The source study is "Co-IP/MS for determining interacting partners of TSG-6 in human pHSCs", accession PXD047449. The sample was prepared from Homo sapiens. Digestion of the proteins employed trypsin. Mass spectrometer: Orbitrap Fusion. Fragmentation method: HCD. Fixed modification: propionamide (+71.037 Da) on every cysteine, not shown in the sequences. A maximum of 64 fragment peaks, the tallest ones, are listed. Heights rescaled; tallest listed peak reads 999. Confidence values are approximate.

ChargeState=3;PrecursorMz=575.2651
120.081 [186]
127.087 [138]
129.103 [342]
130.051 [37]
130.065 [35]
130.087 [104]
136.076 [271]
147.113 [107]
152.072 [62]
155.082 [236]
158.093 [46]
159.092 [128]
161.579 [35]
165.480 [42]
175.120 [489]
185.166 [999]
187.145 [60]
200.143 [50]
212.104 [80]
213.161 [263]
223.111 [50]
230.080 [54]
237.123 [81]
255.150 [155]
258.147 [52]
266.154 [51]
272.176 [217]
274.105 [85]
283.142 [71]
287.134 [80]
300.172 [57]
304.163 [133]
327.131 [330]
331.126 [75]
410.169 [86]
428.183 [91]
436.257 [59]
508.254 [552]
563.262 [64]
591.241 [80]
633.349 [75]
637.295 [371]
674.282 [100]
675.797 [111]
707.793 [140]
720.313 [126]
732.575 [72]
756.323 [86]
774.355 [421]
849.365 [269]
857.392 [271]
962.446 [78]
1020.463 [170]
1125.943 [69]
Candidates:
1) VLPGGDTYM[Oxidation]HEGFER, confident
Molecular formula: C75H110N20O25S; Theoretical neutral mass: 1722.7672 Da; Matched intensity: 66%; Bonds covered: 7 of 14; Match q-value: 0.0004
Ions assigned:
- 120.081: imm(F)
- 127.087: int. PG-CO
- 136.076: imm(Y)
- 155.082: int. PG
- 158.093: y1-NH3
- 175.120: y1
- 185.166: a2
- 212.104: int. PGG
- 213.161: b2
- 230.080: int. GGD
- 274.105: int. GDT
- 287.134: y2-NH3
- 304.163: y2
- 327.131: int. PGGD
- 331.126: int. GGDT
- 428.183: int. PGGDT
- 508.254: y4
- 591.241: int. PGGDTY
- 637.295: y5
- 707.793: y12++
- 756.323: y13++
- 774.355: y6
- 857.392: y7-CH4SO
- 1020.463: y8-CH4SO